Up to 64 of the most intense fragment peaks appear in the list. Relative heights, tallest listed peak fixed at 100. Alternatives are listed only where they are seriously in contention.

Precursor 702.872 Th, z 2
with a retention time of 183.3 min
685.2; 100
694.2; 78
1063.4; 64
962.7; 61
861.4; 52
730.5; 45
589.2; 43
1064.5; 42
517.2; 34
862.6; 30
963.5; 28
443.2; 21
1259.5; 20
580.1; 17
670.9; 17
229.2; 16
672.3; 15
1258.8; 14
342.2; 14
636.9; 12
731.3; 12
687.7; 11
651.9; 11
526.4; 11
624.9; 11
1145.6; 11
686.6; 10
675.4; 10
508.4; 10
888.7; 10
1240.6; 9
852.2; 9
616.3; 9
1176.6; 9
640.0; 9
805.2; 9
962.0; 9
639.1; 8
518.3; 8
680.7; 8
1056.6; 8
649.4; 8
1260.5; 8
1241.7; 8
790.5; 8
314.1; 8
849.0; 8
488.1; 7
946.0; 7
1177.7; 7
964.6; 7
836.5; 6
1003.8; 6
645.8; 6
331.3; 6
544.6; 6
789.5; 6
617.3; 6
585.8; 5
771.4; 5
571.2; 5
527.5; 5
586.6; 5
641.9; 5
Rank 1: DLLTTMNVDAAIK
Posterior probability: 99%
Theoretical neutral mass: 1403.7330 Da; Intensity explained: 60%; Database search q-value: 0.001; Measured neutral mass: 1403.729 Da; Order not fixed by the main ion series: D1-L2, D9-A10
Peak annotations: 331.3: y3; 517.2: y5; 616.3: y6; 730.5: y7; 861.4: y8; 962.7: y9; 1063.4: y10; 1176.6: y11; 589.2: y11^2+; 229.2: b2; 342.2: b3; 443.2: b4; 675.4: b6; 789.5: b7; 888.7: b8; 1145.6: b11; 1258.8: b12; 526.4: b5-H2O; 771.4: b7-H2O; 1056.6: b10-H2O; 1240.6: b12-H2O; 694.2: p-H2O^2+; 518.3: y5 13C; 731.3: y7 13C; 862.6: y8 13C; 1064.5: y10 13C; 1177.7: y11 13C; 1241.7: b12-H2O 13C

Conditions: Sample details: organism: Homo sapiens; material: decellularized breast tissue extracellular matrix; method: nanoLC-MS/MS, LTQ-Orbitrap Elite. Enzymatic digestion was performed using trypsin. MS2 fragmentation method: CID. Low-resolution MS/MS; allow 0.5 m/z on fragment masses.